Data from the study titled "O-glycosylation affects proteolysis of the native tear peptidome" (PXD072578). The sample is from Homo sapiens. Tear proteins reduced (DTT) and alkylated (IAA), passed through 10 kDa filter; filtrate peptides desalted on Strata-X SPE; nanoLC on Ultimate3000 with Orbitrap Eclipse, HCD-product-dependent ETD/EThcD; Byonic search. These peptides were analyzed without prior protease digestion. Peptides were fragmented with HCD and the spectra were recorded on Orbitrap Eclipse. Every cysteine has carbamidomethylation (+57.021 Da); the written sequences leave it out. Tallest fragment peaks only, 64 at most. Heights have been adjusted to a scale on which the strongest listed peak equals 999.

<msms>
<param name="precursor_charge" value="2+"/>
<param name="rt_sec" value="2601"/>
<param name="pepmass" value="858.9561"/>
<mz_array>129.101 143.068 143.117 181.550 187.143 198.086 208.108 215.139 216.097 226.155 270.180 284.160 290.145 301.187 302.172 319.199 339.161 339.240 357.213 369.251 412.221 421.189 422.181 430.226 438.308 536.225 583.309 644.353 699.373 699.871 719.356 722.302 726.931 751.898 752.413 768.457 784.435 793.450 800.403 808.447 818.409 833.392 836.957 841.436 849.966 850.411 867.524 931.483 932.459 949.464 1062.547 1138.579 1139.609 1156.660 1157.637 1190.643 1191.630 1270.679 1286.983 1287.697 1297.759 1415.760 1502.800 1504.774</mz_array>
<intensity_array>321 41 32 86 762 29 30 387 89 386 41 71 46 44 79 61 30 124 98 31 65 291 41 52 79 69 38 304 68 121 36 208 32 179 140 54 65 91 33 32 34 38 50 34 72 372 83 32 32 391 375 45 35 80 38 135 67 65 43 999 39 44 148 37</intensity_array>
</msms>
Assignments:
421.19  y3+ +RDM
536.23  y4+ +D
722.30  y5+ +W
949.46  y7+ +VK
1062.55  y8+ +I
1190.64  y9+ +K
1287.70  y10+ +P
644.35  y10++
1415.76  y11+ +Q
1502.80  y12+ +S
751.90  y12++
808.45  y13++ +L
215.14  b2+ +TL
302.17  b3+ +S
430.23  b4+ +Q
768.46  b7+ +PKI
867.52  b8+ +V
726.93  b12++
784.44  b13++ +D
1270.68  y10-NH3+
699.37  y11-H2O++
699.87  y11-NH3++
284.16  b3-H2O+
412.22  b4-H2O+
187.14  a2+
849.97  precursor-H2O++
226.16  internal-PK
339.24  internal-PKI
438.31  internal-PKIV
ID: TLSQPKIVKWDRDM
Certainty: confident
Elemental formula: C76H125N21O22S
Monoisotopic mass: 1715.9029 Da
Matched intensity: 71%
Bond coverage: 13 of 13
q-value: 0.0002
Protein match: Beta-2-microglobulin (B2M, P61769)
Position in protein: 106-119
Organism: Homo sapiens
Observed mass: 1715.898 Da